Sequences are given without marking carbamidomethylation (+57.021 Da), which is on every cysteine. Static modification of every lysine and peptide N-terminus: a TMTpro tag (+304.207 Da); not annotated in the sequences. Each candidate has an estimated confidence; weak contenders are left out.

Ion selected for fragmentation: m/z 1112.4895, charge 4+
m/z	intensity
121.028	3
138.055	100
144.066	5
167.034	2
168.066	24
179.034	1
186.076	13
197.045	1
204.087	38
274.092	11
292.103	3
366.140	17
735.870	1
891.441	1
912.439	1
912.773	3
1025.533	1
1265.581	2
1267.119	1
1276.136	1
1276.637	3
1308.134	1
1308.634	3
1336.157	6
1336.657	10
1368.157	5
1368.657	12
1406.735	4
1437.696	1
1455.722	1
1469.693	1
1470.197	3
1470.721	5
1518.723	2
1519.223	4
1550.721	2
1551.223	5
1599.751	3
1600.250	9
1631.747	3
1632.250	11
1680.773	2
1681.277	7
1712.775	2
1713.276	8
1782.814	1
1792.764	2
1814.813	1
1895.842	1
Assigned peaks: none
Suggested sequence: not identified

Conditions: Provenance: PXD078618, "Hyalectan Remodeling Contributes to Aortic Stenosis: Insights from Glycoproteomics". Species of origin: Homo sapiens. For digestion, trypsin was used. The peptide ions were fragmented by HCD; the mass spectrometer was Orbitrap Ascend.